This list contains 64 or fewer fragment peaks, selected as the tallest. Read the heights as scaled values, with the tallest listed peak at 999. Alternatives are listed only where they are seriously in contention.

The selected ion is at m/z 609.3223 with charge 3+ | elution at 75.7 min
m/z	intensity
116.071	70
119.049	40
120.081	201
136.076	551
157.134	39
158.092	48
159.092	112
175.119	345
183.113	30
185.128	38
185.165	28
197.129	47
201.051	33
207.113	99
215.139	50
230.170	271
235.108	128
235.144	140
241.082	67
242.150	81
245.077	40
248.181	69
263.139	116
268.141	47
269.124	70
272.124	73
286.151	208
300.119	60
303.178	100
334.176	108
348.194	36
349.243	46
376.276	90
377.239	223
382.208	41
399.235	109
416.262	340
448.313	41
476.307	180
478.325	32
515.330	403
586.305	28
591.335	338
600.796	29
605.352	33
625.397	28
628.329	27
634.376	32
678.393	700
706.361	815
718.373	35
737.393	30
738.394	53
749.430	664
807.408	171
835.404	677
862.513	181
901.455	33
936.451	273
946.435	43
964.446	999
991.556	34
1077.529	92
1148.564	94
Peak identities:
175.119,y1
303.178,y2
416.262,y3
515.330,y4
678.393,y5
749.430,y6
862.513,y7
991.556,y8
377.239,b1
476.307,b2
591.335,b3
706.361,b4
835.404,b5
964.446,b6
1077.529,b7
1148.564,b8
158.092,y1-17
286.151,y2-17
399.235,y3-17
946.435,b6-18
349.243,a1
448.313,a2
807.408,a5
936.451,a6
157.134,int. LA-28
185.128,int. LA
207.113,int. AY-28
235.108,int. AY
235.144,int. YV-28
242.150,int. IQ
245.077,int. DE
263.139,int. YV
334.176,int. AYV
348.194,int. LAY
120.081,immonium F
136.076,immonium Y
230.170,tag ion
Sequences that fit: {"[+229.1629]-FVDDEELAYVIQR": 0.99}
Modified residues: a TMT 6/10/11-plex tag on the N-terminus
Cleavages seen: 12 of 12
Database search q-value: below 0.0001
From protein: Ubiquinone biosynthesis protein COQ4 homolog, mitochondrial (COQ4, Q9Y3A0)
Protein's organism: Homo sapiens
Neutral mass: 1824.945 Da

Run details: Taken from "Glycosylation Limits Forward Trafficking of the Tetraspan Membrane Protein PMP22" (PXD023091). Material from Homo sapiens was analysed. Sample conditions: strain: HEK293; material: cell lysate; treatment: anti-myc co-immunoprecipitation (PMP22 bait); extract: anti-myc immunoprecipitate; method: TMT 6-plex, MudPIT LC-MS/MS. Protein cleavage by trypsin. How were the ions fragmented? By HCD.